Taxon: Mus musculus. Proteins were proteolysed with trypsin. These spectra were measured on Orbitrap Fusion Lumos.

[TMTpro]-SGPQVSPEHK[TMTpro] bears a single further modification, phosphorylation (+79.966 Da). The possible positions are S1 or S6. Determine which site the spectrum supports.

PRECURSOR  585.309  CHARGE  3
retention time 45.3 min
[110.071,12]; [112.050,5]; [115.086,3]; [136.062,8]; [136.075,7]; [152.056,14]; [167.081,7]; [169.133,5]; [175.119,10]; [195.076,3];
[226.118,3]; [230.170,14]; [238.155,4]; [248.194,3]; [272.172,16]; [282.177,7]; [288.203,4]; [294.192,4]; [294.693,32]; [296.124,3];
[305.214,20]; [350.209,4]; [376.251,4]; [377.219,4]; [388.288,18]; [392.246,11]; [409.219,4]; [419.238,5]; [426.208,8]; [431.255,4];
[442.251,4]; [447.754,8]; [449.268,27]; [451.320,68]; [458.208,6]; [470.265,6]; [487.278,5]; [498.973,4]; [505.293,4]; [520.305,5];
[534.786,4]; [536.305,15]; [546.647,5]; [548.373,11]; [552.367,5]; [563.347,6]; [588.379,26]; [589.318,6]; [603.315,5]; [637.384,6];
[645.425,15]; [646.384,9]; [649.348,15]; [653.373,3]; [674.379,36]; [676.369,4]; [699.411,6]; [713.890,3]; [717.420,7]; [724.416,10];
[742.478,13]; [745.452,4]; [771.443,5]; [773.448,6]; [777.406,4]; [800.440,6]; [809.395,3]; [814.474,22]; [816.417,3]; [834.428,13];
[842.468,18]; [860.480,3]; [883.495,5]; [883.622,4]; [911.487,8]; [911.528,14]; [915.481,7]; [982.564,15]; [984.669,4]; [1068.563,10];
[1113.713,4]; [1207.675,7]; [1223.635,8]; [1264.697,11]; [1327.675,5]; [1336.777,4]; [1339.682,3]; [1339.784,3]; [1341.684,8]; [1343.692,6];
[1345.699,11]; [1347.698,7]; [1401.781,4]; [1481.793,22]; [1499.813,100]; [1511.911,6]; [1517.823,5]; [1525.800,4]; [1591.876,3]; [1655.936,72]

There is a fit between b1 at 392.246, b2 at 449.268 and b4 at 674.379 and S6, and none between b1 at 392.246, b2 at 449.268 and b4 at 674.379 and S1. The site is S6: [TMTpro]-SGPQVS[Phospho]PEHK[TMTpro].

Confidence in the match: 99%
Marked peaks: y1 +K[TMTpro] at 451.320; y2 +H at 588.379; y2++ at 294.693; y3 +E at 717.420; y4 +P at 814.474; b1 +[TMTpro]-S at 392.246; b2 +G at 449.268; b4 +PQ at 674.379; b5 +V at 773.448; y3-H2O at 699.411; y3-H2O++ at 350.209; y5-H3PO4 at 883.495; y5-H3PO4++ at 442.251; y6-H3PO4 at 982.564; y8-H3PO4 at 1207.675; y9-H3PO4 at 1264.697; b2-H2O at 431.255; b6-H3PO4 at 842.468; b8-H3PO4 at 1068.563; b9-H3PO4++ at 603.315; a4 at 646.384; a5 at 745.452; Imm-H at 110.071; intact tag at 305.214